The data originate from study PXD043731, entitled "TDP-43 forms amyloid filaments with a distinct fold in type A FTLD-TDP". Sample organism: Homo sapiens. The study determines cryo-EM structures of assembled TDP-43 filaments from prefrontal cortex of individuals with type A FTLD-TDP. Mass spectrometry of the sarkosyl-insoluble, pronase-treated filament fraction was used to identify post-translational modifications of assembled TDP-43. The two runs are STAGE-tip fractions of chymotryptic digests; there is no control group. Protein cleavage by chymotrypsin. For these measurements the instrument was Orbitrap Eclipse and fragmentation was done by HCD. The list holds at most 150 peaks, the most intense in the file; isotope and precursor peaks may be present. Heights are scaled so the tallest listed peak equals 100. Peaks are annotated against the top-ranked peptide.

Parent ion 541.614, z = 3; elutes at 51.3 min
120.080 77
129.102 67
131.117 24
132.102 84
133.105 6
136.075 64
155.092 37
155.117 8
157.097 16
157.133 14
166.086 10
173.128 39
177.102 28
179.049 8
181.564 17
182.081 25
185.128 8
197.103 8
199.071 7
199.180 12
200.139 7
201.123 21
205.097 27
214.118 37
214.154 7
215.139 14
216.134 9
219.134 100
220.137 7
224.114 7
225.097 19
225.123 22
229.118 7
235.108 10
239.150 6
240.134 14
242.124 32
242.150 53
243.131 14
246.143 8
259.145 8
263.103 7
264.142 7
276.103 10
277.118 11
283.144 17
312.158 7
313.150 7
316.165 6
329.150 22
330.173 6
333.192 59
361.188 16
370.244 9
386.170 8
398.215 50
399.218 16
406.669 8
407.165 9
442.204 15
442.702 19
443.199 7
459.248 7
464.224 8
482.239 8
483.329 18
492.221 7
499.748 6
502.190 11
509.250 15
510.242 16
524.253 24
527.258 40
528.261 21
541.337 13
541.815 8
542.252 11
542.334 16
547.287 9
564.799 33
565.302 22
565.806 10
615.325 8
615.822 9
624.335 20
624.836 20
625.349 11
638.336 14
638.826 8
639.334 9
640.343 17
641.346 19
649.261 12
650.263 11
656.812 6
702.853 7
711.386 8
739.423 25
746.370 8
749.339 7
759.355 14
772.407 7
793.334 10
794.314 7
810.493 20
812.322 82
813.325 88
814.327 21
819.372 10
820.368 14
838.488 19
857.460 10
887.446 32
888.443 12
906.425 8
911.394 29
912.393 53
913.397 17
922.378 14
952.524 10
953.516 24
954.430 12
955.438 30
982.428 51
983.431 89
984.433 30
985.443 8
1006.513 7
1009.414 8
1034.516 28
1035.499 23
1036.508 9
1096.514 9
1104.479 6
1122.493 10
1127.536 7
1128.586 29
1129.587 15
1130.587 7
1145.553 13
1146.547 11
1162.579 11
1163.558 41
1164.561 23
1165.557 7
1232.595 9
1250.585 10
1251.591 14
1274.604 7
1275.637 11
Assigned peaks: 219.134 [y_2]; 132.102 [y_1]; 120.080 [imm F]; 242.150 [b_2]; 564.799 [b_10^2]; 1128.586 [b_10]; 225.123 [b_2-NH3]; 565.302 [b_10^2 M+1]; 201.123 [y_2-H2O]; 483.329 [b_4]; 1129.587 [b_10 M+1]; 638.336 [b_11^2]; 1122.493 [y_10-H2O]; 565.806 [b_10^2 M+2]; 370.244 [b_3]; 746.370 [b_13^2]; 220.137 [y_2 M+1]; 1130.587 [b_10 M+2]; 702.853 [b_12^2]; 214.154 [a_2]; 133.105 [y_1 M+1]
Best hit: IQKIKSGEEDFESL
Posterior probability: 99%
Calculated mass: 1621.8199 Da
Explained intensity: 20%
Cleavages seen: 7 of 13
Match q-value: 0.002
Protein match: Peptidyl-prolyl cis-trans isomerase NIMA-interacting 1 (PIN1, Q13526)
Taxon: Homo sapiens
Neutral mass: 1621.820 Da